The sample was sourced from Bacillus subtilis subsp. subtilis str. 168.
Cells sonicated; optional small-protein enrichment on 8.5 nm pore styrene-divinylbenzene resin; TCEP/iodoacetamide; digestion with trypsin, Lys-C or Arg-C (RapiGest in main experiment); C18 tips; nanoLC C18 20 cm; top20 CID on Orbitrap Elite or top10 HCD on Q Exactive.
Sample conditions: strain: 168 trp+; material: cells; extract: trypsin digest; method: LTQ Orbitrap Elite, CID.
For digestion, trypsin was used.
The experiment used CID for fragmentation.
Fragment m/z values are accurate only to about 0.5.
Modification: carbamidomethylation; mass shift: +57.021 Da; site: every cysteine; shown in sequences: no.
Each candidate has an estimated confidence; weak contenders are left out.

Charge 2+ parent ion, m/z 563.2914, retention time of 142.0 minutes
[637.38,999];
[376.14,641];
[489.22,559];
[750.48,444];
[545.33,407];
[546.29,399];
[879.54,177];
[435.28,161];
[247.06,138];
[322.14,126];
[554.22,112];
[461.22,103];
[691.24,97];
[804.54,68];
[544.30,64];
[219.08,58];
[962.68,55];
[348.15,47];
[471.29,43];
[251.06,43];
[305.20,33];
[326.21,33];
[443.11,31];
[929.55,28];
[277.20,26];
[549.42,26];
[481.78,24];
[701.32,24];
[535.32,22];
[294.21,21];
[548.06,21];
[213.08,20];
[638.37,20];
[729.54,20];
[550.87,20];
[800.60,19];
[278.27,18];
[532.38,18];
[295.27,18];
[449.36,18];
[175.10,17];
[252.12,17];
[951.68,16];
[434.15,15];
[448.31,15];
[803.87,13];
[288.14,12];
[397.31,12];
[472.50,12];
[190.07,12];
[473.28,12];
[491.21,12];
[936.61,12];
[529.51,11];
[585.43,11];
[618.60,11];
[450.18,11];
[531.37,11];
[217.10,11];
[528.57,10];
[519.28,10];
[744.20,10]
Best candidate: (+26)-YGEIAMIFR
Certainty: highly likely, 85%
Mods: an acetaldehyde adduct on the N-terminus | Theoretical neutral mass: 1124.5689 Da | Error: -0.5 ppm | Explained intensity: 70% | Cleavages seen: 5 of 8 | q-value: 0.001 | From protein: 6-phosphogluconate dehydrogenase, NADP(+)-dependent, decarboxylating (gndA, P80859) | Order not fixed by the main ion series: Y1-G2, A5-M6, F8-R9
Interpreted peaks: 322.14 is y2 | 435.28 is y3 | 637.38 is y5 | 750.48 is y6 | 879.54 is y7 | 247.06 is b2 | 376.14 is b3 | 489.22 is b4 | 691.24 is b6 | 804.54 is b7 | 305.20 is y2-NH3 | 549.42 is y4-NH3 | 471.29 is b4-H2O | 219.08 is a2 | 348.15 is a3 | 461.22 is a4 | 554.22 is prec-H2O²⁺ | 638.37 is y5 iso1